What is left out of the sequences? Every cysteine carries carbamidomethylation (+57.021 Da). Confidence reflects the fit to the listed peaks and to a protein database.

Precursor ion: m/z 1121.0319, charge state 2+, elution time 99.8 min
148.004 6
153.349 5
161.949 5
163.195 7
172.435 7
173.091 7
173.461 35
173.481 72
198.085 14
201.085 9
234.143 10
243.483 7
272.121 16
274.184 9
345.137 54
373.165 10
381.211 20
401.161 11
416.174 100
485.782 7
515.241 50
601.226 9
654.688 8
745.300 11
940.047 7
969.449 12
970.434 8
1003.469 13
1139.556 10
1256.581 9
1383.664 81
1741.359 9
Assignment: (carb)-TAEAVDDIPFGITSDDAVFSK
Posterior probability: 40%
Alternatives: something else (confidence 60%)
Observed mass: 2240.049 Da
Explained peaks: 173.091 -> internal AE-CO; 198.085 -> b2-H2O; 201.085 -> internal AE; 234.143 -> y2; 272.121 -> internal AEA; 345.137 -> b3; 381.211 -> y3; 401.161 -> internal AVDD; 416.174 -> b4; 515.241 -> b5; 745.300 -> b7; 969.449 -> y9; 1139.556 -> y11; 1383.664 -> y13

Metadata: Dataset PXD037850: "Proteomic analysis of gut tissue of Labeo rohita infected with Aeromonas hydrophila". The origin of the sample is Labeo rohita. The sample: material: intestine tissue; treatment: vehicle (PBS injection); time: 48 hours post infection. Digestion protease: trypsin. Acquisition details: instrument Orbitrap Fusion, fragmentation HCD.